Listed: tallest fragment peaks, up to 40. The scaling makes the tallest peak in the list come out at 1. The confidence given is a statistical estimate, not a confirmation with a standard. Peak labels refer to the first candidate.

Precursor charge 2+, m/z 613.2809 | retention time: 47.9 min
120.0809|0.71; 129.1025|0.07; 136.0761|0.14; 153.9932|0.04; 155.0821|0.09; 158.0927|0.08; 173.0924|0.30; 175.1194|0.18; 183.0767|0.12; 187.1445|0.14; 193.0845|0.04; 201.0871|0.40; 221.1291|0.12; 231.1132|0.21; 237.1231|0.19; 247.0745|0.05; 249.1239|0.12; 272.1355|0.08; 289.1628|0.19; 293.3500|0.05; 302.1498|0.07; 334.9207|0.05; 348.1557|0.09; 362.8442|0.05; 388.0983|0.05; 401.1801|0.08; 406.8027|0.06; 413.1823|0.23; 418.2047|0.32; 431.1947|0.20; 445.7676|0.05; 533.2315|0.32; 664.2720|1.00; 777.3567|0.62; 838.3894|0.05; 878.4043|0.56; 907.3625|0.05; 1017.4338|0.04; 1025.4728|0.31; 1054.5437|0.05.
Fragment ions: [(175.1194, "y1"), (289.1628, "y2"), (418.2047, "y3"), (533.2315, "y4"), (664.2720, "y5"), (777.3567, "y6"), (878.4043, "y7"), (1025.4728, "y8"), (201.0871, "b2"), (348.1557, "b3"), (158.0927, "y1-NH3"), (272.1355, "y2-NH3"), (401.1801, "y3-NH3"), (183.0767, "b2-H2O"), (431.1947, "b4-H2O"), (173.0924, "a2"), (221.1291, "internal FT-CO"), (231.1132, "internal FT-H2O"), (247.0745, "internal MD"), (249.1239, "internal FT"), (120.0809, "F immonium")]
Best candidate: EAFTIMDQ[+0.9840]NR 90%
Mods: deamidation on Q8
Formula: C51H80N14O19S
Mass error: +2.2 ppm
Intensity explained: 80%
Bond coverage: 8 of 9

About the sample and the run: The specimen is from Homo sapiens. The sample: clinical group: histologically normal; time: adult; material: heart; extract: basic reversed-phase peptide fractionation; method: basic reversed-phase fractionation, LTQ Orbitrap Elite; fraction: 23. Proteins were cut into peptides with trypsin. Note that fragmentation was by HCD.